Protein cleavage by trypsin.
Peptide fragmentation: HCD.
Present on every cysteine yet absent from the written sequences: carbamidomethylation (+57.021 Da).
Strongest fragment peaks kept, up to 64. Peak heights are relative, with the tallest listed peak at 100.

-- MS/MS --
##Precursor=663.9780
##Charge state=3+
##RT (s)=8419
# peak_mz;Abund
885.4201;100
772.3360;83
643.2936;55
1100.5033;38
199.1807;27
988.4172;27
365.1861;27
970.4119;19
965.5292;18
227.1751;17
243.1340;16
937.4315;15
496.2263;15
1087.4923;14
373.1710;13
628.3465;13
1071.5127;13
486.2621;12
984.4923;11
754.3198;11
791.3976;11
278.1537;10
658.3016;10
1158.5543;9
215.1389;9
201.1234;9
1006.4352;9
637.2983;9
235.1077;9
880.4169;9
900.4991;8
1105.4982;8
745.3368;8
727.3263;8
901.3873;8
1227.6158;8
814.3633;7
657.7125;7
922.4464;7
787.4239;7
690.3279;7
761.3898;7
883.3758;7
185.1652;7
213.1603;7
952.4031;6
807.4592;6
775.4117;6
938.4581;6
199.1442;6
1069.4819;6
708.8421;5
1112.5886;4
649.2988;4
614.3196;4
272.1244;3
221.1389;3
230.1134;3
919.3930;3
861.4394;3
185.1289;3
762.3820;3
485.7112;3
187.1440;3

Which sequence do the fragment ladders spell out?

The neutral mass is 1988.912 Da for the 3+ precursor at m/z 663.9780.

From a start of water plus a proton (19.018), the y ions read from the C-terminal end:
y2 278.1537: +259.1359 = a gap that may be K + M (this step gives no order)
y3 365.1861: +87.0324 = S
y4 496.2263: +131.0402 = M
y5 643.2936: +147.0673 = F
y6 772.3360: +129.0424 = E
y7 885.4201: +113.0841 = L/I
y8 984.4923: +99.0722 = V
y9 1071.5127: +87.0204 = S
y10 1158.5543: +87.0416 = S
Mass difference, last y ion to MH+: 831.37 = a gap (residues unknown)

b series, reading in from the N-terminus, initial value a proton (1.007):
b? 272.1244: +271.1171 = a gap that may be D + R (this step gives no order)
b? 373.1710: +101.0466 = T
b? 486.2621: +113.0911 = L/I
b? 658.3016: +172.0395 = a gap that may be D + G (this step gives no order)
b? 745.3368: +87.0352 = S
b? 919.3930: +174.0562 = a mass that would fit S + S
b? 1006.4352: +87.0422 = S
b? 1105.4982: +99.0630 = V

The complement of y 1158.5543 lies 87.04 from b 745.3368: S

These singly charged ions give only part of the sequence: {271.1171}TL{172.0395}SSSSVLEFMS{259.1359}. I and L are not distinguished.

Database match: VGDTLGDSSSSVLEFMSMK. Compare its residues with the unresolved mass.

271.1171 Da is VGD, whose residues add up to 271.117.
172.0395 Da is GD, whose residues add up to 172.048.
259.1359 Da is MK, whose residues add up to 259.135.
The whole peptide comes to 1988.907 Da, against 1988.912 measured.

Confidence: secure
Peak assignments: internal VL-CO = 185.1652, internal TL-CO = 187.1440, internal VL = 213.1603, internal TL = 215.1389, internal LE = 243.1340, b3 = 272.1244, y2 = 278.1537, y3 = 365.1861, b4 = 373.1710, b5 = 486.2621, y4 = 496.2263, y5 = 643.2936, b7 = 658.3016, b8-H2O = 727.3263, b8 = 745.3368, y6-H2O = 754.3198, y6 = 772.3360, b9-H2O = 814.3633, y7 = 885.4201, b10-H2O = 901.3873, b10 = 919.3930, y8 = 984.4923, b11-H2O = 988.4172, b11 = 1006.4352, y9 = 1071.5127, b12-H2O = 1087.4923, b12 = 1105.4982, y10 = 1158.5543